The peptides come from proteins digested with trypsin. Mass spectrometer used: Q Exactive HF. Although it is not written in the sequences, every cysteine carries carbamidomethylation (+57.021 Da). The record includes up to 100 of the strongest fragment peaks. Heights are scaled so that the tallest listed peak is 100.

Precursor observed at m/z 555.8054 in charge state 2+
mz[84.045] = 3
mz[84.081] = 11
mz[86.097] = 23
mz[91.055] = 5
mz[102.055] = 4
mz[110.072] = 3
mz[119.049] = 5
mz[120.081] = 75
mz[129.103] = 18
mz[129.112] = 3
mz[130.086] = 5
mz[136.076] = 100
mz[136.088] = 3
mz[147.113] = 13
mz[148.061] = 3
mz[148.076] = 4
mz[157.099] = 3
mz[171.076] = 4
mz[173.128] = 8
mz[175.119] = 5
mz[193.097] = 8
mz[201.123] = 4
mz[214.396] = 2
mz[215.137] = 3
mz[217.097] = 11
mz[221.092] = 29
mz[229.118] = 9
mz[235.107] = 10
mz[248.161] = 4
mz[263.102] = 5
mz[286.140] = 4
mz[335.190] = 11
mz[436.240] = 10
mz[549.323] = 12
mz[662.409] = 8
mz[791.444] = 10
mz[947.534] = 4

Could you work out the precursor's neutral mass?
1109.596 Da, calculated as (m/z − 1.00728) × 2.

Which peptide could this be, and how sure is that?
  YGVEILTSTK - confident, 99%

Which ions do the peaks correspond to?
84.045 (immonium E-H2O), 84.081 (immonium K-NH3), 86.097 (immonium L/I), 102.055 (immonium E), 129.103 (y1-H2O), 130.086 (y1-NH3), 136.076 (immonium Y), 147.113 (y1), 157.099 (internal-GV), 193.097 (a2), 201.123 (internal-VE-CO), 215.137 (internal-LT), 221.092 (b2), 229.118 (internal-VE), 248.161 (y2), 286.140 (internal-GVE), 335.190 (y3), 436.240 (y4), 549.323 (y5), 662.409 (y6), 791.444 (y7), 947.534 (y9)

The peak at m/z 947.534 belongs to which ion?
Peak m/z 947.534 -> y9: the last 9 residues (GVEILTSTK), charge 1+.

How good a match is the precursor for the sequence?
Calculation gives m/z 555.8057, hence an error of -0.5 ppm.

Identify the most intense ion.
m/z 136.076, ion immonium Y, the immonium ion of tyrosine.

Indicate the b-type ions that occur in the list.
b2.